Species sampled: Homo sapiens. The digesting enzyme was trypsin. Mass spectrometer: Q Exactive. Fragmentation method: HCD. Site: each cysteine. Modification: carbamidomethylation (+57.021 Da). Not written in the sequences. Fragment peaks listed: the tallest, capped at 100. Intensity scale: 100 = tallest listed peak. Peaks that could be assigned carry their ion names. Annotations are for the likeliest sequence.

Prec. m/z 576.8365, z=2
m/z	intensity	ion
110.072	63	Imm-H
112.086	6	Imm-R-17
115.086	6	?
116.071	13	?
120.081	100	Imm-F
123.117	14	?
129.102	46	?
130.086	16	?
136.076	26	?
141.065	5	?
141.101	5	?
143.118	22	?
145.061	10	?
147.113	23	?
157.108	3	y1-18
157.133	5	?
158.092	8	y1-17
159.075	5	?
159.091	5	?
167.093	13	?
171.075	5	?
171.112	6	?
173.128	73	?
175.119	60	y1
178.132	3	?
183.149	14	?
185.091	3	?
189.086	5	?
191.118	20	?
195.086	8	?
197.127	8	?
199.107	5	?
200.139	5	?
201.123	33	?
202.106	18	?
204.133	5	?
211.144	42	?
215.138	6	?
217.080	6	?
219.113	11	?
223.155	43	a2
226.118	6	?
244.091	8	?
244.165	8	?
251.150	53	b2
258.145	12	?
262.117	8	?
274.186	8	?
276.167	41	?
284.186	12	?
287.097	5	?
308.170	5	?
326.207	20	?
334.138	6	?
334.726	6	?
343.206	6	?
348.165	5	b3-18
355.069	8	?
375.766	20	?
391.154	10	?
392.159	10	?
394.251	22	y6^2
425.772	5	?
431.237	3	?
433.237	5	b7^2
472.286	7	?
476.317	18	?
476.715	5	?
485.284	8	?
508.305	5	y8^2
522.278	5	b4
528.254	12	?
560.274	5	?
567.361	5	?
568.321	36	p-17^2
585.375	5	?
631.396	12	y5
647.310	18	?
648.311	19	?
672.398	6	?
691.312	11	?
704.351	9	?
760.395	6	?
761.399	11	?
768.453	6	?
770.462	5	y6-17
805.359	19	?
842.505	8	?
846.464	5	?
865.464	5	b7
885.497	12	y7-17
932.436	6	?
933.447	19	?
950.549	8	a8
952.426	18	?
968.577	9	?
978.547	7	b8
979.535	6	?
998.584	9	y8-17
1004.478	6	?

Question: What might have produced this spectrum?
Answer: HLDRPVFLR, probability 99%

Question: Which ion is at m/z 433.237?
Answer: The signal at m/z 433.237 corresponds to b7^2, namely the first 7 residues (HLDRPVF), charge 2+.

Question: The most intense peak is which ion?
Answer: The peak at m/z 120.081 belongs to Imm-F, i.e. the immonium ion of phenylalanine.

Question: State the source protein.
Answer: Parafibromin (CDC73, Q6P1J9), residues 505 to 513.

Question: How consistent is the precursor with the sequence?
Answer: The calculated value is m/z 576.8355, and the resulting error is +1.8 ppm.